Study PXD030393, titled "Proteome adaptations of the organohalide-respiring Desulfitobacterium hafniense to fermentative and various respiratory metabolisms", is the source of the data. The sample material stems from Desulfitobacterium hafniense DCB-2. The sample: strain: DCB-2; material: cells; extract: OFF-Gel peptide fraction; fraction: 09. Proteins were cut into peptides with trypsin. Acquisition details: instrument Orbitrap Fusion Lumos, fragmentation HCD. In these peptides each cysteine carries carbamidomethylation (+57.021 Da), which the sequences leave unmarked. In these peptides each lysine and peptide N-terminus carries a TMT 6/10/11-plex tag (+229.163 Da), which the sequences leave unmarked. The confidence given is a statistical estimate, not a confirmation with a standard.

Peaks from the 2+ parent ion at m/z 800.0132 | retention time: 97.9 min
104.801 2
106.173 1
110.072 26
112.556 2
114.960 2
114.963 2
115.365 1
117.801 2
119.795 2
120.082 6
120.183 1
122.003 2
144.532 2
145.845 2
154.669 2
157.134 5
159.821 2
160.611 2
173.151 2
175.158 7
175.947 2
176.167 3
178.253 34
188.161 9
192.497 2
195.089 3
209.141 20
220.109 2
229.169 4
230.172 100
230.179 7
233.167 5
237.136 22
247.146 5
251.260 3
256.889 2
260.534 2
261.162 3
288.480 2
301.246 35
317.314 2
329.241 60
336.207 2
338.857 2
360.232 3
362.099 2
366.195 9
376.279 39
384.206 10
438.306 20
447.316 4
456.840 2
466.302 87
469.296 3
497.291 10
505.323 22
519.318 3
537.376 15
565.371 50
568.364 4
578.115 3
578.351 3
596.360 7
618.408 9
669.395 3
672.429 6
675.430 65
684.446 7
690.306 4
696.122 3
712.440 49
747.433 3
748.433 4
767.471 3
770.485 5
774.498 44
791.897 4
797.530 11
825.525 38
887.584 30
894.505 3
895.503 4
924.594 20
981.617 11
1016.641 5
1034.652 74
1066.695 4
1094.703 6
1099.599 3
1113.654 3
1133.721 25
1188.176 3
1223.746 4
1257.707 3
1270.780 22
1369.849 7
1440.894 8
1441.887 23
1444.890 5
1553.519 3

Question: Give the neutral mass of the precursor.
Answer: 1598.012 Da, obtained as 2 × (m/z − 1.00728).

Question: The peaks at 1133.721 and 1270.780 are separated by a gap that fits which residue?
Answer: The spacing of 137.059 matches histidine (H), whose residue mass is 137.059.

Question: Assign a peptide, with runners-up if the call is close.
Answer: VHVFLVGLEK
Confidence: near certain, 99%

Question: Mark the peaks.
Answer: {"Imm-H": 110.072, "Imm-F": 120.082, "internal-HV-CO": 209.141, "whole tag": 230.172, "internal-FL-CO": 233.167, "internal-HV": 237.136, "internal-VF": 247.146, "internal-FL": 261.162, "a1+": 301.246, "b1+": 329.241, "internal-VFL": 360.232, "y1+": 376.279, "internal-HVF": 384.206, "a2+": 438.306, "b2+": 466.302, "internal-HVFL": 497.291, "y2+": 505.323, "a3+": 537.376, "b3+": 565.371, "y3+": 618.408, "y4+": 675.430, "a4+": 684.446, "b4+": 712.440, "y5+": 774.498, "a5+": 797.530, "b5+": 825.525, "y6+": 887.584, "b6+": 924.594, "b7+": 981.617, "y7-H2O+": 1016.641, "y7+": 1034.652, "b8+": 1094.703, "y8+": 1133.721, "b9+": 1223.746, "y9+": 1270.780}
Another precursor seems to contribute: AFAVEFFGGHGNYPPQAK, charge 3, m/z 799.10; its peaks: y2+ 447.316, b3+ 519.318, y4+ 672.429, b5+ 747.433, b6+ 894.505